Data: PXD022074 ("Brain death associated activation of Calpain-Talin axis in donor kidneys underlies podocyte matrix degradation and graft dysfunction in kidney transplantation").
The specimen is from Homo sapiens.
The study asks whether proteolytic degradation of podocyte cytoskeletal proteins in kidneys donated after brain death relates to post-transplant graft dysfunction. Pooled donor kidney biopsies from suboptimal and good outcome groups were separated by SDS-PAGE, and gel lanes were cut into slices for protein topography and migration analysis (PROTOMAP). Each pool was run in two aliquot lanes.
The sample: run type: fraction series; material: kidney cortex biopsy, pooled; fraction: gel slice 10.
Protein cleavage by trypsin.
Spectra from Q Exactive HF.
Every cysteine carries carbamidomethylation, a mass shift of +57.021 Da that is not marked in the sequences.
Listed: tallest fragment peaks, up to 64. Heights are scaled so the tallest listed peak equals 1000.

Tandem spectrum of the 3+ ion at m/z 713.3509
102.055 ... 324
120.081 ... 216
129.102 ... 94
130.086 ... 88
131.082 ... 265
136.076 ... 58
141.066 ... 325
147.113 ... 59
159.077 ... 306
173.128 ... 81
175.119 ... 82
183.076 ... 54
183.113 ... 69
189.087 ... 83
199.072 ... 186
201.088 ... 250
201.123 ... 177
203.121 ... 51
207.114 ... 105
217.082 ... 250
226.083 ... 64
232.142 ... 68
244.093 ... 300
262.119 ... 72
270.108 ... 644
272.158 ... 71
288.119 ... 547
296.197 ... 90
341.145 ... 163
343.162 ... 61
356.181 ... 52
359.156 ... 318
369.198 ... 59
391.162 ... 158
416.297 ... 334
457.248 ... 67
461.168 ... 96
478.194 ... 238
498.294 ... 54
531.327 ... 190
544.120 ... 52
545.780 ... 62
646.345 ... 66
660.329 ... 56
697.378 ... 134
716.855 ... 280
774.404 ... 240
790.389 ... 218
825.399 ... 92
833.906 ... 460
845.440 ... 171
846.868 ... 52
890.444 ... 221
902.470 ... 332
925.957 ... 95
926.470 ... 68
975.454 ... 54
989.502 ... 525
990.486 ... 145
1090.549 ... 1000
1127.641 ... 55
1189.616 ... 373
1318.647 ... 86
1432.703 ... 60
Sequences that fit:
* ASEALSFNEVTSGAQDDLRK [0.99]
Elemental formula: C89H144N26O35; Bond coverage: 17 of 19; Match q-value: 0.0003; Protein's organism: Homo sapiens; Observed mass: 2137.031 Da; Order not shown by the fragments: A1-S2, L18-R19
Peaks accounted for: 102.055 -> immonium E | 120.081 -> immonium F | 129.102 -> y1-H2O+ | 130.086 -> y1-NH3+ | 131.082 -> a2+ | 141.066 -> b2-H2O+ | 147.113 -> y1+ | 159.077 -> b2+ | 173.128 -> internal-LS-CO | 183.076 -> internal-EA-H2O | 183.113 -> internal-LS-H2O | 189.087 -> internal-TS | 199.072 -> internal-SE-H2O | 201.088 -> internal-EA | 201.123 -> internal-LS | 217.082 -> internal-SE | 226.083 -> internal-NE-H2O | 244.093 -> internal-NE | 262.119 -> internal-FN | 270.108 -> b3-H2O+ | 272.158 -> internal-ALS | 288.119 -> b3+ | 341.145 -> b4-H2O+ | 343.162 -> internal-NEV | 359.156 -> b4+ | 391.162 -> internal-FNE | 416.297 -> y3+ | 478.194 -> internal-SFNE | 531.327 -> y4+ | 545.780 -> y10++ | 646.345 -> y5+ | 716.855 -> y13++ | 774.404 -> y6+ | 790.389 -> y14++ | 825.399 -> y15-NH3++ | 833.906 -> y15++ | 845.440 -> y7+ | 890.444 -> y16++ | 902.470 -> y8+ | 925.957 -> y17++ | 989.502 -> y9+ | 990.486 -> y18++ | 1090.549 -> y10+ | 1189.616 -> y11+ | 1318.647 -> y12+ | 1432.703 -> y13+